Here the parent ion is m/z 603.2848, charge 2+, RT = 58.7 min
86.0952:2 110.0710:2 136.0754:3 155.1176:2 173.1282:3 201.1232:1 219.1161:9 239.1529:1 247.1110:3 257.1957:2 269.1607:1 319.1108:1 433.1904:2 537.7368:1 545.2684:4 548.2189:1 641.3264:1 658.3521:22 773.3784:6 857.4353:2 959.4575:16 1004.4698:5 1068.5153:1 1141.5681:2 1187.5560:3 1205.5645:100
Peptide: M[Oxidation]VWDPSGERL
Assignment confidence: probable
Other contenders: none
Chemical formula: C52H80N14O17S
Theoretical neutral mass: 1204.5547 Da
Precursor mass error: +0.3 ppm
Explained intensity: 83%
From protein: Aladin (AAAS, Q9NRG9)
Precursor neutral mass: 1204.555 Da
Order taken from the database: M1-V2, P5-R9
Assigned peaks:
y(6) 658.3521
y(7) 773.3784
y(8) 959.4575
b(2) 247.1110
b(3) 433.1904
b(4) 548.2189
b(9)²⁺ 537.7368
y(6)-NH3 641.3264
a(2) 219.1161
precursor 1205.5645
Imm-L/I 86.0952

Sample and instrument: The biological source of the sample is Homo sapiens. The sample: run type: fraction series; strain: SK-N-MC expressing HLA-A*02:01; material: cells; health: Ewing sarcoma; treatment: untreated; extract: HLA class I peptides (bb7.2 immunoprecipitation); fraction: 3. The workflow contained no protease digestion step. The measurements were made on Orbitrap Fusion.